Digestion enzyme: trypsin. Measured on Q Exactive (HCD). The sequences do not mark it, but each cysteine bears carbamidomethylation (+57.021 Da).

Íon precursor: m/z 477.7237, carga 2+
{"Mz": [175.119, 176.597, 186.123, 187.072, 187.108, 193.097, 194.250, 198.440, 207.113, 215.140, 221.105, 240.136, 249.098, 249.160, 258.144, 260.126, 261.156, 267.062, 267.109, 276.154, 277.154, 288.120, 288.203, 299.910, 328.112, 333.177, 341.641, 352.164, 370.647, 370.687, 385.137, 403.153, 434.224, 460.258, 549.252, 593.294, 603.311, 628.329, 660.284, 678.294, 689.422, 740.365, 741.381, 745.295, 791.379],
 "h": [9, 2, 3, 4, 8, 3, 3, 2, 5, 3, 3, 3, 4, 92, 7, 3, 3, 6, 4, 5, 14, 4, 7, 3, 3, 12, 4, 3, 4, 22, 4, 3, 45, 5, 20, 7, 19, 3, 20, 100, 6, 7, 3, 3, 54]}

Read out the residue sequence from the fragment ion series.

For precursor m/z 477.7237 and charge 2+: neutral mass 953.433 Da.

The y-ion series, read from the C-terminus, with a start of 19.018 (water plus a proton):
y2 276.154: +257.136 = possibly A + W, or E + K, or R + T (order not shown)
y3 333.177: +57.023 = G
y4 434.224: +101.047 = T
y5 549.252: +115.028 = D
y6 678.294: +129.042 = E
y7 791.379: +113.085 = L/I
Subtracting the last y ion from MH+: 163.06 = Y

The steps fix YLEDTG[gap 257.136], where a mass stands for residues that they leave open. Leu and Ile weigh the same, so both are written L.

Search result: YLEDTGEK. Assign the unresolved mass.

Gap 257.136 -> EK (257.138)
Whole peptide: calculated 953.434 Da, measured 953.433.

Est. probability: 0.99
Peaks accounted for:
187.072: internal GE
249.160: a2
258.144: y2-H2O
276.154: y2
277.154: b2
288.120: internal TGE
333.177: y3
434.224: y4
549.252: y5
660.284: y6-H2O
678.294: y6
791.379: y7